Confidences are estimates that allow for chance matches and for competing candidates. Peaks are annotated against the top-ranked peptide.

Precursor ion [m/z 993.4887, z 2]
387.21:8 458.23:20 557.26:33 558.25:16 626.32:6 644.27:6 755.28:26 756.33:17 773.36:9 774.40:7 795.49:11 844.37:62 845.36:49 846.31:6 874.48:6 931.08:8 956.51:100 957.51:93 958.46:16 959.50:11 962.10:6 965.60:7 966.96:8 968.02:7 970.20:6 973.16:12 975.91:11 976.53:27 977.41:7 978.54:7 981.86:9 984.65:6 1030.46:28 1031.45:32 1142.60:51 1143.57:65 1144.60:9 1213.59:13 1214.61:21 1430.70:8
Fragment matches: {"956.51": "y8", "844.37": "b9", "1142.60": "y9", "557.26": "b6", "1030.46": "b10", "755.28": "b8-H2O", "458.23": "b5", "558.25": "b6+i", "1213.59": "y10", "773.36": "b8", "387.21": "b4", "984.65": "precursor-H2O²⁺", "626.32": "b7-H2O", "644.27": "b7"}
What it could be:
1. (ac)-AAAMAVSEAWPELELAER (0.90)
PTMs: acetylation on the N-terminus
Error: +3.2 ppm
Bonds covered: 7 of 17
Protein match: Leucine rich repeat containing 47 (Lrrc47, F1LT49)
Species: Rattus norvegicus
Neutral mass: 1984.963 Da
Order not fixed by the main ion series: A1-M4, P11-R18

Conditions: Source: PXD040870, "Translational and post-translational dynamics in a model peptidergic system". The sample material stems from Rattus norvegicus. Sample details: strain: Sprague Dawley; material: supraoptic nucleus (neuronal cell bodies); group: treatments mixed within TMT plex: control and 48 h water deprivation; fraction: 12. Proteins were digested with trypsin. Mass spectrometer Orbitrap Fusion Lumos, fragmentation CID. Fragment masses are of low resolution, good to about 0.5 m/z.